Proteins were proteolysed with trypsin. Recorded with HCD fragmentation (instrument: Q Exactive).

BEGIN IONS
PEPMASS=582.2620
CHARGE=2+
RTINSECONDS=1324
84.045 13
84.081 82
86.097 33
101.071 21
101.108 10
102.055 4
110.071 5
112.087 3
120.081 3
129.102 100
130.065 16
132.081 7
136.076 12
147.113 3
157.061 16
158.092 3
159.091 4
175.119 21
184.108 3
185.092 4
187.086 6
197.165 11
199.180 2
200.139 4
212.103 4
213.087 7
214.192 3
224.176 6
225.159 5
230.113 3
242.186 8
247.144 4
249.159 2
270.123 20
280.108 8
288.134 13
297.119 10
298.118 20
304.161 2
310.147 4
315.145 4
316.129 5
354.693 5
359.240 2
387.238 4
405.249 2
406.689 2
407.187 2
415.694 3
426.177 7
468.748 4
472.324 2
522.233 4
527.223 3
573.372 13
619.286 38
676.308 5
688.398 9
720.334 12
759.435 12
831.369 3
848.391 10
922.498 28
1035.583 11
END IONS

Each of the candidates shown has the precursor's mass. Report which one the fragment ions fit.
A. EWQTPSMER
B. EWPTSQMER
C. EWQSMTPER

A, sequence EWQTPSMER. Totals of matched b and y ions: 8 for A, 4 for B and 5 for C.

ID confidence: 99%
Ions assigned: 175.119 (y1) | 304.161 (y2) | 522.233 (y4) | 619.286 (y5) | 310.147 (y5²⁺) | 720.334 (y6) | 848.391 (y7) | 316.129 (b2) | 158.092 (y1-NH3) | 831.369 (y7-NH3) | 415.694 (y7-H2O²⁺) | 298.118 (b2-H2O) | 426.177 (b3-H2O) | 527.223 (b4-H2O) | 102.055 (a1) | 288.134 (a2) | 84.045 (E-H2O immonium) | 101.071 (Q immonium) | 112.087 (R-NH3 immonium) | 159.091 (W immonium)
Likely co-fragmented peptide: KLYADTLIAR, 2+, precursor 582.34. Ions: 242.186 (b2) | 359.240 (y3) | 405.249 (b3) | 472.324 (y4) | 573.372 (y5) | 688.398 (y6) | 759.435 (y7) | 922.498 (y8) | 1035.583 (y9)